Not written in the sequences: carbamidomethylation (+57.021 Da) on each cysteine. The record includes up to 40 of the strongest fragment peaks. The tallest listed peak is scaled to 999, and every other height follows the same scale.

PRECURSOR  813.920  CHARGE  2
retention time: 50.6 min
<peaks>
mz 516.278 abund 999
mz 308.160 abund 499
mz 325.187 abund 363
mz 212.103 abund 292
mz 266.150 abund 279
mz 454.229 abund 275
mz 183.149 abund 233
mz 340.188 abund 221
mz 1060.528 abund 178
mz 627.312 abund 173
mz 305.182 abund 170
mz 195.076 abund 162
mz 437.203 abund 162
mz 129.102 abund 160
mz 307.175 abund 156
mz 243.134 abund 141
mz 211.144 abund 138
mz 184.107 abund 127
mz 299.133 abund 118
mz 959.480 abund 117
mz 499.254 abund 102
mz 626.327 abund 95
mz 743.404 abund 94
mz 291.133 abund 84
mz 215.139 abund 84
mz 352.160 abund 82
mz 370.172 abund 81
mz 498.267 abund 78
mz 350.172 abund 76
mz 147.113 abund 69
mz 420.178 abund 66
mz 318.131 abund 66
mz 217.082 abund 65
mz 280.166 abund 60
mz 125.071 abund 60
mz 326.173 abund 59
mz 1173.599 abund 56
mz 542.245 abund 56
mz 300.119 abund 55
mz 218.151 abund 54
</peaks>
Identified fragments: 147.113 = y1+ | 218.151 = y2+ | 305.182 = y3+ | 516.278 = y5+ | 743.404 = y7+ | 959.480 = y9+ | 1060.528 = y10+ | 212.103 = b2+ | 325.187 = b3+ | 454.229 = b4+ | 129.102 = y1-H2O+ | 498.267 = y5-H2O+ | 499.254 = y5-NH3+ | 626.327 = y6-H2O+ | 627.312 = y6-NH3+ | 195.076 = b2-NH3+ | 307.175 = b3-H2O+ | 308.160 = b3-NH3+ | 437.203 = b4-NH3+ | 184.107 = a2+ | 183.149 = internal-PI-CO | 211.144 = internal-PI | 215.139 = internal-IT | 217.082 = internal-SE | 243.134 = internal-IE | 299.133 = internal-PNS | 300.119 = internal-TSE-H2O | 318.131 = internal-TSE | 340.188 = internal-PIE | 370.172 = internal-PNSA
Putative peptide: NPIEITSEVQPNSAK, 0.99
Chemical formula: C69H115N19O26
Calculated monoisotopic mass: 1625.8261 Da
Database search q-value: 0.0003
Protein match: Apolipophorins (apolpp, Q9V496)
Stretches of unproven order: N1-P2, S7-E8, V9-Q10, P11-N12

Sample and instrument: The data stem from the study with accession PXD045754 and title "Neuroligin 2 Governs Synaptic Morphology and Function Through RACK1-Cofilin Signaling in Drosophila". Sample from Drosophila melanogaster. The study asks how Drosophila Neuroligin 2 (DNlg2) controls F-actin assembly at the neuromuscular junction. Mass spectrometry was used to find DNlg2-interacting proteins. One experiment used GFP-Trap pull-down of EGFP-tagged DNlg2 against a GFP-only control. The other used GST pull-downs of the extracellular and intracellular DNlg2 fragments incubated with adult fly head lysate. Experimental condition: extract: affinity pull-down. The protease used was trypsin. Precursors were fragmented using HCD; instrument: Q Exactive.